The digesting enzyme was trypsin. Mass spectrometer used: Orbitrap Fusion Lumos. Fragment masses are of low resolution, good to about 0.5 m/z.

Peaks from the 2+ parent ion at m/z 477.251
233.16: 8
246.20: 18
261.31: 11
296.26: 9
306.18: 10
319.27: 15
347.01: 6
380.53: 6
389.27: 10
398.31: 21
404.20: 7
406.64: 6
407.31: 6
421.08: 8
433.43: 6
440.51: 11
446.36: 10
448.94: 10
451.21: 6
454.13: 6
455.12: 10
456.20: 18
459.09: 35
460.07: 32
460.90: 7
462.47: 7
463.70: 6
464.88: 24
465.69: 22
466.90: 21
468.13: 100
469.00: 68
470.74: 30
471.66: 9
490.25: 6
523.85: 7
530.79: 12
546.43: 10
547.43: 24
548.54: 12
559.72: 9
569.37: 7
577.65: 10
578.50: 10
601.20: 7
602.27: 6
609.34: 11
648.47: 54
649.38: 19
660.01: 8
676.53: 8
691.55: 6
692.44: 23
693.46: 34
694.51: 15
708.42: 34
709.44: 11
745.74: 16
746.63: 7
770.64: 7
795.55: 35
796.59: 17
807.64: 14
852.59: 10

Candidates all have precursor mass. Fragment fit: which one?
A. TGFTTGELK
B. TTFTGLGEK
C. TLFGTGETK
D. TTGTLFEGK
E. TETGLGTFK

It's A: TGFTTGELK.

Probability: 99%
Fragment ions: 306.18 = b3; 389.27 = y3 or b4-H2O; 398.31 = y7^2+; 407.31 = b4; 446.36 = y4; 468.13 = precursor-H2O^2+; 490.25 = b5-H2O; 547.43 = y5; 548.54 = y5 M+1; 648.47 = y6; 649.38 = y6 M+1; 676.53 = b7-H2O; 795.55 = y7; 796.59 = y7 M+1; 807.64 = b8; 852.59 = y8